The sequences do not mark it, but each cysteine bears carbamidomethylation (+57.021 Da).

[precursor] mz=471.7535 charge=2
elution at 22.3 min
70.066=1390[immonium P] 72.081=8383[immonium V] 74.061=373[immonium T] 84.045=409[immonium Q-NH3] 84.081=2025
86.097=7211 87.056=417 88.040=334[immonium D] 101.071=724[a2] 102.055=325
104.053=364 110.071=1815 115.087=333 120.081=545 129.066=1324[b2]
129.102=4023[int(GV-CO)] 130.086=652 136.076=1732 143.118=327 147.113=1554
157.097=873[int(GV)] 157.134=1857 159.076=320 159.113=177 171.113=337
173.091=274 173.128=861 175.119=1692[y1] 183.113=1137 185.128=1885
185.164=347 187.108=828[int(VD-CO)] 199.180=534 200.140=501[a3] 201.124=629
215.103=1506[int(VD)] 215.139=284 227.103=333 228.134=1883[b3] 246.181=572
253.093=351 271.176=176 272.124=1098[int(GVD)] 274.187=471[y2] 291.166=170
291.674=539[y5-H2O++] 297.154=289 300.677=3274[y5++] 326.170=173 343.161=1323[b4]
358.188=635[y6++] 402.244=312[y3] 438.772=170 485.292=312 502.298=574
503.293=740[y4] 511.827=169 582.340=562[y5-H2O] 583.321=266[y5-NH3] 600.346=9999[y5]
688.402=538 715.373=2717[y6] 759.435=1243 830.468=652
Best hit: AGVDPTQVR [99%]
PTMs: none | Chemical formula: C39H67N13O14 | Calculated mass: 941.4930 Da | Error: -0.6 ppm | Cleavages seen: 7 of 8 | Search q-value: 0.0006 | Observed mass: 941.492 Da | Order taken from the database: A1-G2

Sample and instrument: The proteins were cleaved with trypsin.